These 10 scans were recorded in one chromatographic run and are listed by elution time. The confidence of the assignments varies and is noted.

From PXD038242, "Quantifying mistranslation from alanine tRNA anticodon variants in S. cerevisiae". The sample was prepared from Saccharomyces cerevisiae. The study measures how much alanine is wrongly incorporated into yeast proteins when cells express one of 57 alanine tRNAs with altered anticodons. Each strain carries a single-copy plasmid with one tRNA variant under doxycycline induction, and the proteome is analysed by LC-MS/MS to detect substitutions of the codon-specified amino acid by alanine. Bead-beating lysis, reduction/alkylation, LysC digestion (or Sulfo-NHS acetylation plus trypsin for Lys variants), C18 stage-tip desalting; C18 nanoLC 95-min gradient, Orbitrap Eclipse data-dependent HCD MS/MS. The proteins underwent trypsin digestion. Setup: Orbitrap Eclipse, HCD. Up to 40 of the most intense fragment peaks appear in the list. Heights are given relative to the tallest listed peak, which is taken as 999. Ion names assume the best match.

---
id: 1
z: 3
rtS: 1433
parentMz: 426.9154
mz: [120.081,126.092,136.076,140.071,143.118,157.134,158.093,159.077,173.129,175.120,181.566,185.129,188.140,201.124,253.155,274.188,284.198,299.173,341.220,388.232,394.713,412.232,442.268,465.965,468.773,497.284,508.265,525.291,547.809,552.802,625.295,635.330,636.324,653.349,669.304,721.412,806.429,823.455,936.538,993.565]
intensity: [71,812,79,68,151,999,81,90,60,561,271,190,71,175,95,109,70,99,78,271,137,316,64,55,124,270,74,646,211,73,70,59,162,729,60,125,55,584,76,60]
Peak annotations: 126.092 imm K(ac)-NH3; 143.118 imm K(ac); 157.134 a2; 158.093 y1-NH3; 159.077 int TG; 175.120 y1; 185.129 b2; 274.188 y2; 284.198 int LK(ac); 299.173 int K(ac)Q; 341.220 int GLK(ac); 388.232 y3; 412.232 y6^2; 442.268 int TGLK(ac); 468.773 y7^2; 497.284 y8^2; 508.265 y4-NH3; 525.291 y4; 547.809 y9^2; 636.324 y5-NH3; 653.349 y5; 806.429 y6-NH3; 823.455 y6; 936.538 y7; 993.565 y8
Sequences that fit:
1. AITGLK(ac)QHNVR	0.99

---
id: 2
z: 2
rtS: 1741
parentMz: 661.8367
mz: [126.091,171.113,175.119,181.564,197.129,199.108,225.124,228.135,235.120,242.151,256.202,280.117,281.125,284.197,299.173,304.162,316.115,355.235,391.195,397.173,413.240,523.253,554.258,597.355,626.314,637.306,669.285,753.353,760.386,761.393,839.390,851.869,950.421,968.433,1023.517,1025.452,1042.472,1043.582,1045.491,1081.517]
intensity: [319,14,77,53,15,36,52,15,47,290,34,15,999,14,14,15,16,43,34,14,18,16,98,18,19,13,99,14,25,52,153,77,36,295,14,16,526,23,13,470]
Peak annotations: 126.091 imm K(ac)-NH3; 175.119 y1; 225.124 b2-NH3; 242.151 b2; 256.202 int K(ac)L-CO; 284.197 int K(ac)L; 304.162 y2; 355.235 b3; 391.195 y3; 413.240 int K(ac)LE; 554.258 y4; 626.314 y9^2; 669.285 y5; 839.390 y6; 950.421 y7-H2O; 968.433 y7; 1081.517 y8
Sequences that fit:
1. AK(ac)LEK(ac)DYSER	0.90

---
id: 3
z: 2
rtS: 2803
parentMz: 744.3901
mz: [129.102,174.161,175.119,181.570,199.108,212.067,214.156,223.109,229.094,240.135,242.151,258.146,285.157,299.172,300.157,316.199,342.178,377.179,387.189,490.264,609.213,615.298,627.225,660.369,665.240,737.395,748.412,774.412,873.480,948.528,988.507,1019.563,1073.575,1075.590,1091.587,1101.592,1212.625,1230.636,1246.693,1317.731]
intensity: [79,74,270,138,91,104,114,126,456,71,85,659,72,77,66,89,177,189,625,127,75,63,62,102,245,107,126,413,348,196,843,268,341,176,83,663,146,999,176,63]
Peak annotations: 175.119 y1; 240.135 b2-H2O; 258.146 b2; 285.157 int NK(ac); 300.157 int K(ac)E; 377.179 y3; 387.189 b3; 490.264 y4; 615.298 b5; 660.369 y5; 774.412 y6; 873.480 y7; 988.507 y8; 1101.592 y9; 1212.625 y10-H2O; 1230.636 y10
Sequences that fit:
1. SK(ac)EIDVNK(ac)LSDR	0.90

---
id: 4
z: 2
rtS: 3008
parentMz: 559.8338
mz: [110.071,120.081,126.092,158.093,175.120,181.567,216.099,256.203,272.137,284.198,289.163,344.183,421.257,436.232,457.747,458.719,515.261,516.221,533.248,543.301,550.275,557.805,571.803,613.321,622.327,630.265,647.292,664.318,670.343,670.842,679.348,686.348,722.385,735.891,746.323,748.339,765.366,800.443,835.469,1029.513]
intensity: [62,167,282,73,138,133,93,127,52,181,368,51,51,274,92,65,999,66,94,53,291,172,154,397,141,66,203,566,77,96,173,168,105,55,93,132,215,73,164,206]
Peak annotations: 120.081 imm F; 126.092 imm K(ac)-NH3; 158.093 y1-NH3; 175.120 y1; 256.203 a2; 284.198 b2; 722.385 y5; 835.469 y6
Sequences that fit:
1. K(ac)LIK(ac)FETR	0.40

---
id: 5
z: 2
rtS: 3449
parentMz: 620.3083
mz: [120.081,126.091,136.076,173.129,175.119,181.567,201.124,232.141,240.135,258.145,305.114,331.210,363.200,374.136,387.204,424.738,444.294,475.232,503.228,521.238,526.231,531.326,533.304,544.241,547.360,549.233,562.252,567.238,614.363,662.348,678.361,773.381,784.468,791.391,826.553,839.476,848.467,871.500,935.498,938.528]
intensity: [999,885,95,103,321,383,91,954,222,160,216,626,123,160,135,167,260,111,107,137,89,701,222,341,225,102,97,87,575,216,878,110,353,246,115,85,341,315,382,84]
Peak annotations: no ion series assigned
Sequences that fit: not identified

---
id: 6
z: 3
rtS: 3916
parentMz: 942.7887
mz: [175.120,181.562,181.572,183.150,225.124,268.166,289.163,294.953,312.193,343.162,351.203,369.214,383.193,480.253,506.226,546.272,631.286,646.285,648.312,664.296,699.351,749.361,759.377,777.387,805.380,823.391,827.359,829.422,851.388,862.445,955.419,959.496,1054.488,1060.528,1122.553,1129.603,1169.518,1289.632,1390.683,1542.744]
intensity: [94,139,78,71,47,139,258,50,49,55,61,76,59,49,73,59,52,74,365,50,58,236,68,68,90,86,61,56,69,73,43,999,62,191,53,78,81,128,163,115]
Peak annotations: 175.120 y1; 268.166 int PK(ac); 289.163 y2; 312.193 int PIT; 343.162 int GDK(ac); 351.203 int PK(ac)T-H2O; 369.214 int PK(ac)T; 383.193 int DPK(ac); 480.253 y8^2; 506.226 int YGDK(ac); 631.286 y5-NH3; 646.285 b6-H2O; 648.312 y5; 664.296 b6; 699.351 int PK(ac)TC(cam)K(ac); 749.361 y6; 827.359 b7; 829.422 y13^2; 862.445 y7; 955.419 b8; 959.496 y8; 1054.488 b9; 1129.603 y9; 1169.518 b10; 1289.632 y10; 1390.683 y11
Sequences that fit:
1. ASYGDK(ac)YQVDPK(ac)TC(cam)K(ac)PITPFDNR	0.90

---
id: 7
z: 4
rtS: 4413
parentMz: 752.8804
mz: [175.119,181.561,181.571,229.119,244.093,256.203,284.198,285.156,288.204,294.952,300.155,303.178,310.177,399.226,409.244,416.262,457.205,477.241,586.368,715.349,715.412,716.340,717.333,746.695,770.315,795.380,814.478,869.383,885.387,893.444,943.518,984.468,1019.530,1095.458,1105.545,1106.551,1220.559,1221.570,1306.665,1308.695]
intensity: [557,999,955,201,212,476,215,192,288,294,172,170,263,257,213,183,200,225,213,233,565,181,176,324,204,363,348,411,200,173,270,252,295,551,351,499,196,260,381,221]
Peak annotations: 175.119 y1; 303.178 y2; 399.226 y6-NH3^2; 416.262 y3; 586.368 y4; 715.412 y5; 795.380 b14^2; 814.478 y6; 943.518 y7; 1095.458 b10; 1306.665 y10
Sequences that fit:
1. TALSHDPDEEPINK(ac)ISFEEVEK(ac)LQR	0.40

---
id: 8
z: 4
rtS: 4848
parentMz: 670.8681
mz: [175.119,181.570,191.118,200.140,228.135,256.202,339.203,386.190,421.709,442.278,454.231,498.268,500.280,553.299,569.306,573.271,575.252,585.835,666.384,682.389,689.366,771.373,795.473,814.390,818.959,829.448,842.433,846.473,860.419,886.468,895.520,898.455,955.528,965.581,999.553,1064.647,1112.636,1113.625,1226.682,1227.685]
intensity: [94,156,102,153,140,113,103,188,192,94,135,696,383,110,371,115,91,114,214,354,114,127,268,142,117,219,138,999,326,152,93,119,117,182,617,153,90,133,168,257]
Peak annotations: no ion series assigned
Sequences that fit: unknown

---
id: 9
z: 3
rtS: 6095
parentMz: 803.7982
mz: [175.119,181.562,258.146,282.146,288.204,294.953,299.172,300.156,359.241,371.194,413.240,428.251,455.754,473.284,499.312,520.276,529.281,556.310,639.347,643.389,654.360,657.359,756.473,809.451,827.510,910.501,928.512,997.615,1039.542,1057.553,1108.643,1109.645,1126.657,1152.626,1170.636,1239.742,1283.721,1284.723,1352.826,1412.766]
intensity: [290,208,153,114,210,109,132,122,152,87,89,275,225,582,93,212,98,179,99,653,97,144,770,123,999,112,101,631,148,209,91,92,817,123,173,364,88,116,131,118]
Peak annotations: no ion series assigned
Sequences that fit: no confident match

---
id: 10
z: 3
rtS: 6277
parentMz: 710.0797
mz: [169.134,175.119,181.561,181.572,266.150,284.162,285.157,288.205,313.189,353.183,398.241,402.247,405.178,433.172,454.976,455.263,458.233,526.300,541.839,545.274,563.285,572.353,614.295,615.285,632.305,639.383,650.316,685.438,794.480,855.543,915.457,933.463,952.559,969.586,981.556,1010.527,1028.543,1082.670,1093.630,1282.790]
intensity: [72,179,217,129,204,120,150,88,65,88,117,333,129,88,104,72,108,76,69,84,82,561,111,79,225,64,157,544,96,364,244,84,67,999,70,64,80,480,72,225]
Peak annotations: 175.119 y1; 266.150 int SPV-H2O; 284.162 int SPV; 285.157 int NK(ac); 288.205 y2; 398.241 int LNK(ac); 402.247 y3; 433.172 b4-NH3; 541.839 y8^2; 545.274 b5-H2O; 563.285 b5; 572.353 y4; 632.305 b6-H2O; 650.316 b6; 685.438 y5; 855.543 y6; 915.457 b9-H2O; 933.463 b9; 952.559 y7-NH3; 969.586 y7; 1028.543 b10-H2O; 1082.670 y8; 1282.790 y10
Sequences that fit:
1. QSSFLSPVSILNK(ac)IK(ac)NIR	0.90